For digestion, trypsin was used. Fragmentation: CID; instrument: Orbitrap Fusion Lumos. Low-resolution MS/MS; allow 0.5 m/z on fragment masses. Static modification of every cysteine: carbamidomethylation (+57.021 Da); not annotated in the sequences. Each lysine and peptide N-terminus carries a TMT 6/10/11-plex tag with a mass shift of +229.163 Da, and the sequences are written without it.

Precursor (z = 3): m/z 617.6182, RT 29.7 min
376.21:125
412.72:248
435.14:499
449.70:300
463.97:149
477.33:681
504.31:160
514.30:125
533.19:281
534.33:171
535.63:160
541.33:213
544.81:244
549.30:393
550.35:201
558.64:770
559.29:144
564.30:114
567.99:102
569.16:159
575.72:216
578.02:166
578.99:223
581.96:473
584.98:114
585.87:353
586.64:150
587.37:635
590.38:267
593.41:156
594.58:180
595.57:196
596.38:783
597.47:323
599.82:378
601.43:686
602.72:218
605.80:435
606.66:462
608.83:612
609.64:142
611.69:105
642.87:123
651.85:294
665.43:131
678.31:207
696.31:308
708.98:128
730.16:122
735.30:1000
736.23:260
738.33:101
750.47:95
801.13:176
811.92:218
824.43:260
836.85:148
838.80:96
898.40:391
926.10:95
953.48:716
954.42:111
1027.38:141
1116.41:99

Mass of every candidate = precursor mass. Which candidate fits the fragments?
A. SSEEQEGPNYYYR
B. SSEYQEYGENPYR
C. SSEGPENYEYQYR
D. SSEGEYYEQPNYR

Answer: B
Compare the matched b and y ions: 2 for A, 14 for B, 2 for C and 3 for D.

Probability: 0.99
Fragment assignments: a2 376.21, y3 435.14, y7(2+) 449.70, b6(2+) 477.33, y8(2+) 514.30, b3 533.19, y4 549.30, b7(2+) 558.64, b8(2+) 587.37, prec-H2O(3+) 611.69, b9(2+) 651.85, y5 678.31, b4 696.31, b10(2+) 708.98, y6 735.30, y6+i 736.23, b5 824.43, b12(2+) 838.80, y7 898.40, b6 953.48, b6+i 954.42, y8 1027.38, b7 1116.41